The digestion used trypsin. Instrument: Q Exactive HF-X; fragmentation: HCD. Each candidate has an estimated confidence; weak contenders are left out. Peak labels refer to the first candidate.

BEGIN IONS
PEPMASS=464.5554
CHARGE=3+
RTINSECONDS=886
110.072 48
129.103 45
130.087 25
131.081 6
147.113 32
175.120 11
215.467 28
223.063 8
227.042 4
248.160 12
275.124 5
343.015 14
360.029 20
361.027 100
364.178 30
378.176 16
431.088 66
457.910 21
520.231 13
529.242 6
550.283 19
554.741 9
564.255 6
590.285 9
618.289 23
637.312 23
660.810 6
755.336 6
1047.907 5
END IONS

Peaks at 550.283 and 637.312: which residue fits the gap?
With a residue mass of 87.032, serine (S) matches the gap of 87.029.

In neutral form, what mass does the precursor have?
Evaluating 3 × (m/z − 1.00728) gives 1390.644 Da.

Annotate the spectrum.
y1 147.113, y2 248.160, y6 550.283, y7 637.312, y13²⁺ 660.810, b6 618.289, b7 755.336, b7²⁺ 378.176, b11²⁺ 529.242, y1-H2O 129.103, y1-NH3 130.087, b11-H2O²⁺ 520.231, a2 131.081, a6 590.285, imm H 110.072

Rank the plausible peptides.
ASSRSEHSGGTSTK
Confidence: 99%
Could also be: -

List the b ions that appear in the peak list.
b6, b7 and b11.

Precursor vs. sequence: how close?
The calculated m/z equals 464.5552; accordingly, the error equals +0.5 ppm.